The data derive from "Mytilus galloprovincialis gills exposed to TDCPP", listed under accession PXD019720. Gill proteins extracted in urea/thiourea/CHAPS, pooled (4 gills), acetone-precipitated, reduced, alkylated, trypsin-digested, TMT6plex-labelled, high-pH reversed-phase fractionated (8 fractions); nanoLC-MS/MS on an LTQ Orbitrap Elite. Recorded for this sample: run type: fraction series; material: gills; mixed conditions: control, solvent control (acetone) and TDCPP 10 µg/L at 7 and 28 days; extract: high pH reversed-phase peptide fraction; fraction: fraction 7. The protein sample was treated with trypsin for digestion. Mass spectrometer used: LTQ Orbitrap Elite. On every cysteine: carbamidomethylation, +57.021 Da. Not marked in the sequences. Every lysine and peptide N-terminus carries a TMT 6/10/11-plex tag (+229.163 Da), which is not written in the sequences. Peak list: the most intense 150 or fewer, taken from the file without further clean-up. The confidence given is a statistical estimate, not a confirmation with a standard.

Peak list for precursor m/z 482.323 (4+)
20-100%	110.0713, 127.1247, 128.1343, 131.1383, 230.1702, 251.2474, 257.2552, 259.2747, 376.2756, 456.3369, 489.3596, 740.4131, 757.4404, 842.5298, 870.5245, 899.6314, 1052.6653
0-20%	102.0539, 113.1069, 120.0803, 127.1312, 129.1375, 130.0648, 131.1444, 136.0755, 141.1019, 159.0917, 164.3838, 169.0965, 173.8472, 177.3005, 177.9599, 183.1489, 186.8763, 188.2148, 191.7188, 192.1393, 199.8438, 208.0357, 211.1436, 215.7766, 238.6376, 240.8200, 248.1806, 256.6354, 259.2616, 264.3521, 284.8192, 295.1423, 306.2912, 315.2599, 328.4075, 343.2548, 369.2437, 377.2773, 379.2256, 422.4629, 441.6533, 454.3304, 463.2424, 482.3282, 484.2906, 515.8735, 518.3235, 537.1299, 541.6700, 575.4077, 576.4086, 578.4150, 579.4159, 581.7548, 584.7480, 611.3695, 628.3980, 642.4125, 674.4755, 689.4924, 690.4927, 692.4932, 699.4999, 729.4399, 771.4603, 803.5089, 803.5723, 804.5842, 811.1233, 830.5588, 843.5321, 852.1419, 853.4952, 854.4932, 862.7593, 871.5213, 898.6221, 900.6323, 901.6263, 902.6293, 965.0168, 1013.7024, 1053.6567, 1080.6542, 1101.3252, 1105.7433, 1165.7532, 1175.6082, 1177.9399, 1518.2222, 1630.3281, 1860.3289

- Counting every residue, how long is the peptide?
  Length: 10 residues.

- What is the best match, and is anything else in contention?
  RLEELPLLKK
Match confidence: strong
Next best: none close

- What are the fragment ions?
  102.0539 E immonium | 127.1247 tag reporter | 127.1312 tag reporter | 128.1343 tag reporter | 129.1375 tag reporter | 131.1383 tag reporter | 131.1444 tag reporter | 230.1702 whole tag | 376.2756 y1 | 377.2773 y1 iso1 | 379.2256 b4 2+ | 484.2906 b6 2+ | 611.3695 b3-NH3 | 628.3980 b3 | 740.4131 b4-NH3 | 757.4404 b4 | 842.5298 a5 | 843.5321 a5 iso1 | 853.4952 b5-NH3 | 854.4932 b5-NH3 iso1 | 870.5245 b5 | 871.5213 b5 iso1 | 1052.6653 a7 | 1080.6542 b7

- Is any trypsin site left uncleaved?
  Missed cleavages: 2; C-terminal to R1 and K9.

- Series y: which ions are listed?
  y1.

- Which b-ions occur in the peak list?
  b3, b4, b5, b6 and b7.

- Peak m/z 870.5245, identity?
  The peak at m/z 870.5245 is the ion b5, which here means the first 5 residues (RLEEL), charge 1+.